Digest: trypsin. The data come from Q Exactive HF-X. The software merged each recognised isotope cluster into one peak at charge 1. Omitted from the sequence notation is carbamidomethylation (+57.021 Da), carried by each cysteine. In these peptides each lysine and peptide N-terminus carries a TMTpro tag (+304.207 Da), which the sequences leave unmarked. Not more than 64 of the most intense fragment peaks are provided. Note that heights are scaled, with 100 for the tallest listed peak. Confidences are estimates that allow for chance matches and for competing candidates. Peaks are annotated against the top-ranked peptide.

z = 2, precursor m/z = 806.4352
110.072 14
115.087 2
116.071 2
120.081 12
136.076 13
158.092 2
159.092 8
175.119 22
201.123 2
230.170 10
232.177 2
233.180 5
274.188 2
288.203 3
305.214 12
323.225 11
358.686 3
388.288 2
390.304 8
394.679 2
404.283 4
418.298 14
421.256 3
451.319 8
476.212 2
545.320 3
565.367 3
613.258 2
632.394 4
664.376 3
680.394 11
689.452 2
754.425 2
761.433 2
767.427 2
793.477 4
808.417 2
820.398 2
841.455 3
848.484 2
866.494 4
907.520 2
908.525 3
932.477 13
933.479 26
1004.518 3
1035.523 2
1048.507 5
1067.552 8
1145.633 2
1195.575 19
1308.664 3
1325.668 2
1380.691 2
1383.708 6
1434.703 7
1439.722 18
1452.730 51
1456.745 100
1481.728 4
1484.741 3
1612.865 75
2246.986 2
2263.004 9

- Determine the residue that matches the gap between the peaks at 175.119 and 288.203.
  Between the peaks lies a gap of 113.084, matching leucine or isoleucine (L/I), for which the residue mass is 113.084.

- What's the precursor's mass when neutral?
  1610.856 Da, where the mass equals 2 times (m/z − 1.00728).

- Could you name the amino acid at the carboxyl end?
  Arginine [R].

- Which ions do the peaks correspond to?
  175.12 = y1+, 288.20 = y2+, 545.32 = y4+, 932.48 = y7+, 418.30 = b1+, 565.37 = b2+, 680.39 = b3+, 793.48 = b4+, 907.52 = b5+, 1067.55 = b6+, 158.09 = y1-NH3+, 390.30 = a1+, 120.08 = immonium F, 159.09 = immonium W, 305.21 = cleaved tag

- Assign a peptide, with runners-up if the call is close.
  IFDLNCWAIR, probability 0.99

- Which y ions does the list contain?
  y1, y2, y4 and y7.

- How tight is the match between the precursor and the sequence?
  Error -0.3 ppm vs. calculated m/z 806.4355.

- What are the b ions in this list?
  b1, b2, b3, b4, b5 and b6.